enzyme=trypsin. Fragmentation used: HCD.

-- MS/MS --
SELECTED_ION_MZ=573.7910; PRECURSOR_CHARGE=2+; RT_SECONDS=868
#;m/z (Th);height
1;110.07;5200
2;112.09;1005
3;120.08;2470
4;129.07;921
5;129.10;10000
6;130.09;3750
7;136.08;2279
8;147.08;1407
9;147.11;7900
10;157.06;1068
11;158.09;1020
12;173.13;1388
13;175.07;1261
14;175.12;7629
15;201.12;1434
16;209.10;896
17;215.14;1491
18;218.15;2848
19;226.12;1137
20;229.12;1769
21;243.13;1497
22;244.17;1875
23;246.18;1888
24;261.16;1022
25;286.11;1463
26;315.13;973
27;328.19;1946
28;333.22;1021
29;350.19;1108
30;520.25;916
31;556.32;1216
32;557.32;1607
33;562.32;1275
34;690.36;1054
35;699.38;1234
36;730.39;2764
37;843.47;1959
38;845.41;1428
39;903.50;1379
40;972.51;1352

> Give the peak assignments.
147.11 is y1, 261.16 is y2, 730.39 is y6, 843.47 is y7, 972.51 is y8, 175.07 is b2, 129.10 is y1-H2O, 130.09 is y1-NH3, 157.06 is b2-H2O, 286.11 is b3-H2O, 147.08 is a2, 112.09 is immonium R-NH3

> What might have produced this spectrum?
SSEISRPENK
Match confidence: 0.99

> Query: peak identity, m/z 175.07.
Peak at m/z 175.07, assigned b2: the first 2 residues (SS), charge 1+.

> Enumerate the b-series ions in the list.
b2.

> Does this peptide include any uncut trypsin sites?
It has none.